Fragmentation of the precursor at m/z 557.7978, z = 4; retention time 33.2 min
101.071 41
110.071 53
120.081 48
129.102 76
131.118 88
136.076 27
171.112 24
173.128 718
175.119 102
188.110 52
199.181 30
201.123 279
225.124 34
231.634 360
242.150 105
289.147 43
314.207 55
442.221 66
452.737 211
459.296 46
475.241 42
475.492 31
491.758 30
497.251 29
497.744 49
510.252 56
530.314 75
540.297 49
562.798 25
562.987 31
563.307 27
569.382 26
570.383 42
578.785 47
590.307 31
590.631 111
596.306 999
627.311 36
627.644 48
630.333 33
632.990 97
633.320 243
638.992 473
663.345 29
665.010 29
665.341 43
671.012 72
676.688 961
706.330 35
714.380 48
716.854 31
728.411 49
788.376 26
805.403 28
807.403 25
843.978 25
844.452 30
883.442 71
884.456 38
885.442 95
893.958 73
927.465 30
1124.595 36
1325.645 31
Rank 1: SLLQPTRLYHDVVEDMRR (0.99)
Formula: C96H158N30O29S; Mass error: +4.0 ppm; Matched intensity: 74%; Cleavages seen: 14 of 17; Protein match: Phosphoribosylformylglycinamidine cyclo-ligase (Amuc_0457, B2UNI3); Position in protein: 215-232; Species: Akkermansia muciniphila; Measured neutral mass: 2227.162 Da; Residues whose order the peaks leave open: P5-R7, L8-Y9
Marked peaks: 175.119 y1; 231.634 y3(2+); 289.147 y4(2+); 706.330 y5; 805.403 y6; 452.737 y7(2+); 510.252 y8(2+); 578.785 y9(2+); 716.854 y11(2+); 893.958 y14(2+); 596.306 y14(3+); 638.992 y15(3+); 676.688 y16(3+); 714.380 y17(3+); 201.123 b2; 314.207 b3; 633.320 b16(3+); 788.376 y6-NH3; 885.442 y14-NH3(2+); 173.128 a2; 242.150 internal LQ; 101.071 immonium Q; 110.071 immonium H; 136.076 immonium Y

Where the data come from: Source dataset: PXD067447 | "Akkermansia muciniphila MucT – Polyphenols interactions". The analysed material came from Akkermansia muciniphila ATCC BAA-835. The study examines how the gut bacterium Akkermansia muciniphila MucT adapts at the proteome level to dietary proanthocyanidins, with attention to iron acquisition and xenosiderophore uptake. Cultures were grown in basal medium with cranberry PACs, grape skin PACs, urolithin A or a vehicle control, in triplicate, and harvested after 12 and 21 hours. Sample details: strain: MucT (ATCC BAA-835); material: cells; medium: basal medium; treatment: vehicle control; time: 12 h. Protein cleavage by trypsin. Fragmentation was carried out by HCD, with Orbitrap Exploris 480 as the instrument.